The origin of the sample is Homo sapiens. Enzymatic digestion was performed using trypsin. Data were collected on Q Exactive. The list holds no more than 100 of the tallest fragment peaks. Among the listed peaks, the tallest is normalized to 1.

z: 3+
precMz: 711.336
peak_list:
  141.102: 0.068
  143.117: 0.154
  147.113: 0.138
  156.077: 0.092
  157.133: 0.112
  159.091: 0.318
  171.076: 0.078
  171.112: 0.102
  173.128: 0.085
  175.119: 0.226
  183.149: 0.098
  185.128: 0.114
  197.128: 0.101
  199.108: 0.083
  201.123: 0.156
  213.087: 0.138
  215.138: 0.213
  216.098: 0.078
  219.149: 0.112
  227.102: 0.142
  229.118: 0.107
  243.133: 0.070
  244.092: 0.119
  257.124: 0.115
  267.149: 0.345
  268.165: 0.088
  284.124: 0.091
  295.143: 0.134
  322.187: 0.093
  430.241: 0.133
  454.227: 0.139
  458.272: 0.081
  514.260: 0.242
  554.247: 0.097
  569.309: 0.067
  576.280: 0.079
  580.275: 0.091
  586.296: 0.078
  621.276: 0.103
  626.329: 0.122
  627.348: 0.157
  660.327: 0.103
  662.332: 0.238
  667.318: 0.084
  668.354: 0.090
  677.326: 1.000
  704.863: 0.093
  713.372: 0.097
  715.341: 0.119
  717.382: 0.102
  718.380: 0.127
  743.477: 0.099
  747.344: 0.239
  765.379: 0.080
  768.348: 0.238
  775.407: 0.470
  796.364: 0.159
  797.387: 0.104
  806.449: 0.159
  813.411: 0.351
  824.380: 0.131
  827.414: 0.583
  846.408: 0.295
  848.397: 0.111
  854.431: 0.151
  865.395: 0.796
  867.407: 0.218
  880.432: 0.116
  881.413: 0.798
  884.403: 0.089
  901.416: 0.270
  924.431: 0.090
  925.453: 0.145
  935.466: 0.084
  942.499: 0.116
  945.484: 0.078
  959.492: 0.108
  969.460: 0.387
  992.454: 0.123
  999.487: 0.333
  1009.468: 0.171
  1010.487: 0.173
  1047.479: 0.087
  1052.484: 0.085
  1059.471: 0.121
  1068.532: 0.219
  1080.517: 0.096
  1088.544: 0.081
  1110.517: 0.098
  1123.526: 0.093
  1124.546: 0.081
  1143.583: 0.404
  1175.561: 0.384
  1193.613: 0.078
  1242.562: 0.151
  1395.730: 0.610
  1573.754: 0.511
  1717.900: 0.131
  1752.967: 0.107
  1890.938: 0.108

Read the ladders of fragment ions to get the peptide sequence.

Precursor (3+) at m/z 711.336: neutral mass 2130.986 Da.

y ions in order from the C-terminus, measured from water plus a proton (19.018):
y1 175.119: +156.101 = R
y2 322.187: +147.068 = F
y4 580.275: +258.088 = tentatively E + E
y5 677.326: +97.051 = P
y6 824.380: +147.054 = F
y7 881.413: +57.033 = G
y8 1009.468: +128.055 = Q
y9 1080.517: +71.049 = A
From the final y ion to the whole peptide (MH+): 1051.48 = an unassigned stretch

For the b series, read from the N-terminus and start from a proton (1.007):
b(n) 554.247: +553.240 = an unassigned stretch
b(n) 667.318: +113.071 = L/I
b(n) 796.364: +129.046 = E
b(n) 924.431: +128.067 = Q
b(n) 1052.484: +128.053 = Q
b(n) 1123.526: +71.042 = A

Together the steps give [553.240 Da]LEQQAQGFP[258.088 Da]FR, with each open stretch written as its mass. Leu and Ile weigh the same, so both are written L.

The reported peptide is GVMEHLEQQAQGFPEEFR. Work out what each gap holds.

- GVMEH: calculated 553.232, observed 553.240
- EE: calculated 258.085, observed 258.088
The peptide's calculated mass is 2130.979 Da.

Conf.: 0.99
What each peak is: 175.119 = y_1 | 322.187 = y_2 | 554.247 = b_5 | 580.275 = y_4 | 667.318 = b_6 | 677.326 = y_5 | 768.348 = b_14-17(2+) | 796.364 = b_7 | 824.380 = y_6 | 881.413 = y_7 | 924.431 = b_8 | 992.454 = y_8-17 | 1009.468 = y_8 | 1052.484 = b_9 | 1080.517 = y_9 | 1123.526 = b_10